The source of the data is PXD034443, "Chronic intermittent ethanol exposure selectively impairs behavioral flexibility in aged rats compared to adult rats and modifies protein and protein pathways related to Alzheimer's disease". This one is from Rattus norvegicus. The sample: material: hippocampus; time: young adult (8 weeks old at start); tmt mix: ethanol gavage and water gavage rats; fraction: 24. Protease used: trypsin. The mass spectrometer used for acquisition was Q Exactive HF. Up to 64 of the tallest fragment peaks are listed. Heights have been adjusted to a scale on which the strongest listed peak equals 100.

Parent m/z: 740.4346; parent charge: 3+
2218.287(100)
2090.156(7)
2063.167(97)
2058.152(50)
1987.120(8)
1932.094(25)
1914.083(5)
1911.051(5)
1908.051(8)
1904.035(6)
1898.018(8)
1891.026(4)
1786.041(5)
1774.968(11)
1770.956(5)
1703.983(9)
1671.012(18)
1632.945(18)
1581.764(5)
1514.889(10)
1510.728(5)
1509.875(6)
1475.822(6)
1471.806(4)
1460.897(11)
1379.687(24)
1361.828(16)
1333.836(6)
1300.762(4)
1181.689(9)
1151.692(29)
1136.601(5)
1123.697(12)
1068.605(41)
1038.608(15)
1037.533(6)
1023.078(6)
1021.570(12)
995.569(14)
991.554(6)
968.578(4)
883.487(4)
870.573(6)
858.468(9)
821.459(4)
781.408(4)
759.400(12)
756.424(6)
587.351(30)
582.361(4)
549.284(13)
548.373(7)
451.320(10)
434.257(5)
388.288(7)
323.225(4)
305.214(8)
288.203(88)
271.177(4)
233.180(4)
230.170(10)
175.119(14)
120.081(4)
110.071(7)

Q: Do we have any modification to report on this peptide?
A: Yes, it bears a TMTpro tag on the N-terminus, deamidation on N2 and a TMTpro tag on K4.

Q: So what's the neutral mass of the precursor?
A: Evaluating 3 × (m/z − 1.00728) gives 2218.282 Da.

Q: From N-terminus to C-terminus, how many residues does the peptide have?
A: Its length is 15 residues.

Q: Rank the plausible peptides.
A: [+304.2071]-EN[+0.9840]GK[+304.2071]LPLVGDAIDLR, 0.99

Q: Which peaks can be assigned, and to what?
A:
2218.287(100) ?
2090.156(7) ?
2063.167(97) ?
2058.152(50) ?
1987.120(8) ?
1932.094(25) b13
1914.083(5) b13-H2O
1911.051(5) ?
1908.051(8) ?
1904.035(6) ?
1898.018(8) ?
1891.026(4) ?
1786.041(5) y14
1774.968(11) ?
1770.956(5) ?
1703.983(9) b11
1671.012(18) y13
1632.945(18) b10
1581.764(5) ?
1514.889(10) ?
1510.728(5) ?
1509.875(6) ?
1475.822(6) ?
1471.806(4) ?
1460.897(11) b8
1379.687(24) ?
1361.828(16) b7
1333.836(6) a7
1300.762(4) ?
1181.689(9) y11
1151.692(29) b5
1136.601(5) ?
1123.697(12) a5
1068.605(41) y10
1038.608(15) b4
1037.533(6) ?
1023.078(6) ?
1021.570(12) ?
995.569(14) ?
991.554(6) ?
968.578(4) ?
883.487(4) ?
870.573(6) ?
858.468(9) y8
821.459(4) ?
781.408(4) ?
759.400(12) y7
756.424(6) ?
587.351(30) y5
582.361(4) ?
549.284(13) b2
548.373(7) ?
451.320(10) ?
434.257(5) b1
388.288(7) ?
323.225(4) ?
305.214(8) intact tag
288.203(88) y2
271.177(4) y2-NH3
233.180(4) ?
230.170(10) ?
175.119(14) y1
120.081(4) ?
110.071(7) ?

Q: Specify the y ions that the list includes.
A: y1, y2, y5, y7, y8, y10, y11, y13 and y14.